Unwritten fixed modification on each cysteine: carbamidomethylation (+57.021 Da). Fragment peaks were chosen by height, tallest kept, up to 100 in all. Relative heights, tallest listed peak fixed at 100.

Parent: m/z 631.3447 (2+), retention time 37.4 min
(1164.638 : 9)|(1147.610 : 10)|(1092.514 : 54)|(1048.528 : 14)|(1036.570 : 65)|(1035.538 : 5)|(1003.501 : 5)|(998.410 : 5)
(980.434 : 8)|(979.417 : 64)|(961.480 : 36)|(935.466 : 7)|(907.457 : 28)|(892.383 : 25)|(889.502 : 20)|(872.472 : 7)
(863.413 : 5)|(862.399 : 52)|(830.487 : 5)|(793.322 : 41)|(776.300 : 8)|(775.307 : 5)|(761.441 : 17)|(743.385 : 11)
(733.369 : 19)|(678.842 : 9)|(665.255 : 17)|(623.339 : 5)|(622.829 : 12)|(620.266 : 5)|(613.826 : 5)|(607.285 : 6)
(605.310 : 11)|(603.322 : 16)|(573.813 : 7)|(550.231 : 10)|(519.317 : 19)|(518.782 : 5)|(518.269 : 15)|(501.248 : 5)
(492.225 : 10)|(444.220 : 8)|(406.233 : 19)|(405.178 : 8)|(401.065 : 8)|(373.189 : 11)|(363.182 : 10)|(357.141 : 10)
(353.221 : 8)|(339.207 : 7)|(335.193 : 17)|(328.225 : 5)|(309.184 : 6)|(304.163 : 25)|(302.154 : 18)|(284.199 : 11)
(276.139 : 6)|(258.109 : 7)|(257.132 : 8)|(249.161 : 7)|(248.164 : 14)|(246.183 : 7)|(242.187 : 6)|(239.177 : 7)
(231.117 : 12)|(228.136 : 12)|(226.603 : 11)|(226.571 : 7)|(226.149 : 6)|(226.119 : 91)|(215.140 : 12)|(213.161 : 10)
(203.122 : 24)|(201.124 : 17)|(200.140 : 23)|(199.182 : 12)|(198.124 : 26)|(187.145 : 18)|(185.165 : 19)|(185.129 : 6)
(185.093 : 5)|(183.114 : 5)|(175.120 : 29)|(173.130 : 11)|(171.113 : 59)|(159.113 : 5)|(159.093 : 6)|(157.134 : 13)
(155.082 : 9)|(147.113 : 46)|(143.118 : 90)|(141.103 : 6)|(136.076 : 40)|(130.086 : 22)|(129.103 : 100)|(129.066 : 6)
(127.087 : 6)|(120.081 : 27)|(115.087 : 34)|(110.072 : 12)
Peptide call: PQFQEIIASTK 99%
Mods: none; Elemental formula: C57H92N14O18; Monoisotopic mass: 1260.6714 Da; Explained intensity: 32%; Bond coverage: 9 of 10; From protein: ATP synthase subunit alpha, chloroplastic (atpA, P56757); Organism: Arabidopsis thaliana
Identified fragments: 129.103 (y1-H2O), 226.119 (b2), 1036.570 (y9), 147.113 (y1), 120.081 (F immonium), 198.124 (a2), 130.086 (y1-NH3), 889.502 (y8), 519.317 (y5), 406.233 (y4), 761.441 (y7), 335.193 (y3), 248.164 (y2), 622.829 (precursor-NH3++), 373.189 (b3), 1147.610 (y10-NH3), 1164.638 (y10), 405.178 (int FQE), 573.813 (y10-H2O++), 872.472 (y8-NH3), 501.248 (b4)

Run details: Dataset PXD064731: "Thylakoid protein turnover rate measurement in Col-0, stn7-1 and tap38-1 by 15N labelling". organism=Arabidopsis thaliana. Sample details: strain: Col-0; genotype: wild type; treatment: 15N metabolic labelling. Protein cleavage by trypsin. Mass spectrometer Orbitrap Exploris 240, fragmentation HCD.